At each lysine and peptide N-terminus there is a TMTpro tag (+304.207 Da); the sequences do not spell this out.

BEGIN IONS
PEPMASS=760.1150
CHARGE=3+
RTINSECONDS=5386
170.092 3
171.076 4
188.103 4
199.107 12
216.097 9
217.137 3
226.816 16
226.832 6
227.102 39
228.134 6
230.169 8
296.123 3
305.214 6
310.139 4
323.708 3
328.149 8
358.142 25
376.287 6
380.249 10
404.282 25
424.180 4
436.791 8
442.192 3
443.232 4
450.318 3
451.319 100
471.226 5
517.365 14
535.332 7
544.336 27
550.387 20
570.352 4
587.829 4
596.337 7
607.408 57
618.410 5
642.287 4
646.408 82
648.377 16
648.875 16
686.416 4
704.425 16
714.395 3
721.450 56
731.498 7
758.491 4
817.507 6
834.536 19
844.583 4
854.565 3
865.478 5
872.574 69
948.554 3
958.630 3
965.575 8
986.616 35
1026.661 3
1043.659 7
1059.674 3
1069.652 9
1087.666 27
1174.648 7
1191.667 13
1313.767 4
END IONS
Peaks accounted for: 188.103 int NT-28, 199.107 int TP, 216.097 int NT, 227.102 int PE, 228.134 int IN, 305.214 whole tag, 310.139 int TPE-18, 328.149 int TPE, 358.142 int PEM, 376.287 a1, 404.282 b1, 442.192 int NTPE, 451.319 y1, 471.226 int PEML, 517.365 b2, 550.387 y2, 587.829 y8-17(2+), 596.337 y8(2+), 607.408 y3, 618.410 a3, 642.287 int PEMLNG, 646.408 b3, 704.425 y4-17, 721.450 y4, 817.507 y5-17, 834.536 y5, 844.583 a5, 854.565 b5-18, 872.574 b5, 948.554 y6-17, 965.575 y6, 986.616 b6, 1059.674 a7, 1069.652 b7-18, 1087.666 b7, 1174.648 y8-17, 1191.667 y8, 1313.767 b9
Best hit: VLELINTPEMLNGVK
Posterior probability: 0.99
Formula: C90[13C]14H178N20[15N]4O29S
Explained intensity: 80%
Measured neutral mass: 2277.323 Da

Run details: For digestion, trypsin was used. For these measurements the instrument was Orbitrap Fusion Lumos.